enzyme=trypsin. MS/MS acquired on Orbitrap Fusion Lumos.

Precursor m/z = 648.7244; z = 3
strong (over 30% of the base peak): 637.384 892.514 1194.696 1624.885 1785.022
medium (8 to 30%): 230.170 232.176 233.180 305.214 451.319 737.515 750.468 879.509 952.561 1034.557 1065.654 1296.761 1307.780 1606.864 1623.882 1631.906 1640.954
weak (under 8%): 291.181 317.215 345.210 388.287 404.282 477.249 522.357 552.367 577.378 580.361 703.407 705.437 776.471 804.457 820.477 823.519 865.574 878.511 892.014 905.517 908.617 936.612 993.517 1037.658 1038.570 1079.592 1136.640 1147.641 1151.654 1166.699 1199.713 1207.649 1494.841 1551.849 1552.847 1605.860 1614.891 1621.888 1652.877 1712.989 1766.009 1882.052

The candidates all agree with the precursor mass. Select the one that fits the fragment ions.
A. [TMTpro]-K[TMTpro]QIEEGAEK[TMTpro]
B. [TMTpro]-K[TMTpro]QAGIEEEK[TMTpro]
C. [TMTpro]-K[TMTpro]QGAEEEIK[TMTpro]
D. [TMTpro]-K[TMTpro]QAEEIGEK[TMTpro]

Answer: D
Matched ions (b and y): 6 for A, 7 for B, 5 for C and 13 for D.

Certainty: 99%
Ions assigned: 451.32 (y1); 580.36 (y2); 637.38 (y3); 750.47 (y4); 879.51 (y5); 1079.59 (y7); 1207.65 (y8); 737.52 (b1); 865.57 (b2); 936.61 (b3); 1065.65 (b4); 1194.70 (b5); 1307.78 (b6); 908.62 (a3); 1037.66 (a4); 1166.70 (a5); 305.21 (intact tag)